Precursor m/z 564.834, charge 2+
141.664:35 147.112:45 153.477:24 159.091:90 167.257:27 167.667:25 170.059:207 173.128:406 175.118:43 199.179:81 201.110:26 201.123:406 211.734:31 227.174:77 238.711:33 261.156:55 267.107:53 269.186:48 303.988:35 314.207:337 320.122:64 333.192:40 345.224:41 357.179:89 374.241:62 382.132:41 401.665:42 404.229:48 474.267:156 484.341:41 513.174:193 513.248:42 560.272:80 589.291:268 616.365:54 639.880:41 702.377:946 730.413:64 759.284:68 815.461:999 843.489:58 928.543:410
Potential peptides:
- SLIIIDELGR (prob. 95%)
Modified residues: none
Calculated mass: 1127.6550 Da
Explained intensity: 70%
Bond coverage: 7 of 9
Precursor neutral mass: 1127.653 Da
Order not shown by the fragments: S1-L2, L8-G9
What each peak is: y1 at 175.12; y3 at 345.22; y4 at 474.27; y5 at 589.29; y6 at 702.38; y7 at 815.46; y8 at 928.54; b2 at 201.12; b3 at 314.21; a2 at 173.13; internal LI-CO at 199.18; internal LI at 227.17

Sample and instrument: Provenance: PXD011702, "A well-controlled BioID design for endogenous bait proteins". Species sampled: Homo sapiens. Experimental condition: strain: HCT116; material: cells; treatment: doxorubicin and biotin; dose: doxorubicin 1 µM; biotin 50 µM; time: 24 h; medium: McCoy's 5A with dialyzed FBS; extract: streptavidin enrichment of biotinylated proteins. Enzyme used for proteolysis: trypsin. Data were collected on Q Exactive. These are deconvoluted peaks, so an ion of higher charge, the precursor included, can appear at its 1+ m/z.